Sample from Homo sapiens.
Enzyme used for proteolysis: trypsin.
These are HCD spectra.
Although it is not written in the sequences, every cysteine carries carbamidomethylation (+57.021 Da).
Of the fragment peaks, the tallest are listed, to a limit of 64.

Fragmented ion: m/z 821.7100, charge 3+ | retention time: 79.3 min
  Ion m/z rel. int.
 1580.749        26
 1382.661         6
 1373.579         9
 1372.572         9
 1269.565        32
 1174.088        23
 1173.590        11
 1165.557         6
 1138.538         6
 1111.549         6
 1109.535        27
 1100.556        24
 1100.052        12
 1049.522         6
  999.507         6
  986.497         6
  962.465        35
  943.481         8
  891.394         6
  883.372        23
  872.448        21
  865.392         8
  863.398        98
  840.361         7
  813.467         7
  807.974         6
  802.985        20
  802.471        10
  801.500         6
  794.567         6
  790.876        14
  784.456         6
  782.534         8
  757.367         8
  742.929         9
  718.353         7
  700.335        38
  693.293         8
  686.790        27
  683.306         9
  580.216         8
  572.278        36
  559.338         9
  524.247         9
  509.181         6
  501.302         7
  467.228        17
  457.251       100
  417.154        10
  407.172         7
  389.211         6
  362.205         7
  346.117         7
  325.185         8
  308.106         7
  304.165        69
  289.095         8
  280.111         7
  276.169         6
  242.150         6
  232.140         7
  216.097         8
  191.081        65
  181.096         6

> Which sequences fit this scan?
[Carbamyl]-FLYGCQAPTICFVYQDPQGR
Probability correct: 99%
Runners-up: none

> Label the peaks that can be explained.
457.251 is y4 | 863.398 is y7 | 304.165 is b2 | 191.081 is b1 | 700.335 is y6 | 572.278 is y5 | 962.465 is y8 | 1269.565 is y10 | 1109.535 is y9 | 1580.749 is y13 | 883.372 is b7 | 467.228 is b3 | 790.876 is y13^2 | 417.154 is internal GCQA | 683.306 is y6-NH3 | 524.247 is b4 | 289.095 is internal CQ | 346.117 is internal GCQ | 718.353 is internal PTICFV | 232.140 is y2 | 280.111 is internal CF-CO | 407.172 is internal CFV | 308.106 is internal CF | 509.181 is internal YGCQ | 276.169 is a2